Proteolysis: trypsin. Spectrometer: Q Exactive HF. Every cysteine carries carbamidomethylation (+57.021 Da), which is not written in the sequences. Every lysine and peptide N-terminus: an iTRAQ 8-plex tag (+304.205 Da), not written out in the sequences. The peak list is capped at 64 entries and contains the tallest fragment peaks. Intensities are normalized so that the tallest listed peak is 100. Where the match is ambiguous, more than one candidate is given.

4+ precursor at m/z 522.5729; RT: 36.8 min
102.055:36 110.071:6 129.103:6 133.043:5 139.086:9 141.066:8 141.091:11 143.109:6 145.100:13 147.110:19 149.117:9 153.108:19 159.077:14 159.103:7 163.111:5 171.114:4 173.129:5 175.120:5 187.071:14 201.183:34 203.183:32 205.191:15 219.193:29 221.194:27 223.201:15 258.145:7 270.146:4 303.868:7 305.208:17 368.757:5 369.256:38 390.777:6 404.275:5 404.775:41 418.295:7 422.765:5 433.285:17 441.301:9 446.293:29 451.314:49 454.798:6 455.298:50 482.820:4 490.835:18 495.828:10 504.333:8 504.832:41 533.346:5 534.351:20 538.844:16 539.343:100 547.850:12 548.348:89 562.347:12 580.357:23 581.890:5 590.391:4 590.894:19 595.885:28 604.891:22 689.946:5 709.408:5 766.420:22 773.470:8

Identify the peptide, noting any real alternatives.
KATVSLLGEEK
ID confidence: confident, 99%
Alternative assignments: none

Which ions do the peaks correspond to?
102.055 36 Imm-E
110.071 6 unassigned
129.103 6 unassigned
133.043 5 unassigned
139.086 9 unassigned
141.066 8 unassigned
141.091 11 unassigned
143.109 6 unassigned
145.100 13 unassigned
147.110 19 unassigned
149.117 9 unassigned
153.108 19 unassigned
159.077 14 int(GE-28)
159.103 7 unassigned
163.111 5 unassigned
171.114 4 unassigned
173.129 5 unassigned
175.120 5 unassigned
187.071 14 int(GE)
201.183 34 unassigned
203.183 32 unassigned
205.191 15 unassigned
219.193 29 unassigned
221.194 27 unassigned
223.201 15 unassigned
258.145 7 unassigned
270.146 4 unassigned
303.868 7 unassigned
305.208 17 tag ion
368.757 5 unassigned
369.256 38 b1^2+
390.777 6 unassigned
404.275 5 unassigned
404.775 41 b2^2+
418.295 7 unassigned
422.765 5 unassigned
433.285 17 unassigned
441.301 9 unassigned
446.293 29 b3-18^2+
451.314 49 y1
454.798 6 unassigned
455.298 50 b3^2+
482.820 4 unassigned
490.835 18 unassigned
495.828 10 b4-18^2+
504.333 8 unassigned
504.832 41 b4^2+
533.346 5 unassigned
534.351 20 unassigned
538.844 16 unassigned
539.343 100 b5-18^2+
547.850 12 unassigned
548.348 89 b5^2+
562.347 12 y2-18
580.357 23 y2
581.890 5 unassigned
590.391 4 unassigned
590.894 19 unassigned
595.885 28 b6-18^2+
604.891 22 b6^2+
689.946 5 b8^2+
709.408 5 unassigned
766.420 22 y4
773.470 8 unassigned

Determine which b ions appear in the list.
b1, b2, b3, b4, b5, b6 and b8.